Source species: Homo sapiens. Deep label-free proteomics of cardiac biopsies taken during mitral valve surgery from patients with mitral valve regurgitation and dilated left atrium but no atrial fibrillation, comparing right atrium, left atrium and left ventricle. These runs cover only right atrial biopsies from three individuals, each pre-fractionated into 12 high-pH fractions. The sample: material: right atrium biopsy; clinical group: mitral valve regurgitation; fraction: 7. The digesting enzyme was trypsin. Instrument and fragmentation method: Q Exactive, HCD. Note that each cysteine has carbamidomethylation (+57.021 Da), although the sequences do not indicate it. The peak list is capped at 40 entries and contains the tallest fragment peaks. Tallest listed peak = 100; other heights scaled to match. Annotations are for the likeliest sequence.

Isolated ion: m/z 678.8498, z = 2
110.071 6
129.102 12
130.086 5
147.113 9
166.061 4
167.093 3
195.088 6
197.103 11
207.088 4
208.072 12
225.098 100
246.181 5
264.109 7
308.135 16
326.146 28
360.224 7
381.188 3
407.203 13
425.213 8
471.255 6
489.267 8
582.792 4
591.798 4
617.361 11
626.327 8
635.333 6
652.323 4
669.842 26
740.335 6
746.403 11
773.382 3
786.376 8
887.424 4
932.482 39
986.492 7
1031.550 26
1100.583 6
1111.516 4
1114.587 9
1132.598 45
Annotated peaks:
y1 +K	147.113
y2 +V	246.181
y3 +N	360.224
y4 +E	489.267
y5 +K	617.361
y6 +E	746.403
y7 +W	932.482
y8 +V	1031.550
y9 +T	1132.598
y10(2+) +H	635.333
b2 +SH	225.098
b3 +T	326.146
b4 +V	425.213
b6 +WE	740.335
b9 +KEN	1111.516
y1-H2O	129.102
y1-NH3	130.086
y4-H2O	471.255
y9-H2O	1114.587
y10-H2O(2+)	626.327
b2-H2O	207.088
b3-H2O	308.135
b4-H2O	407.203
a2	197.103
prec-H2O(2+)	669.842
Imm-H	110.071
Best match: SHTVWEKENVK (near certain)
Monoisotopic mass: 1355.6834 Da
Mass error: +1.2 ppm
Intensity explained: 85%
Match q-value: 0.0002
Protein: Myomesin-1 (MYOM1, P52179)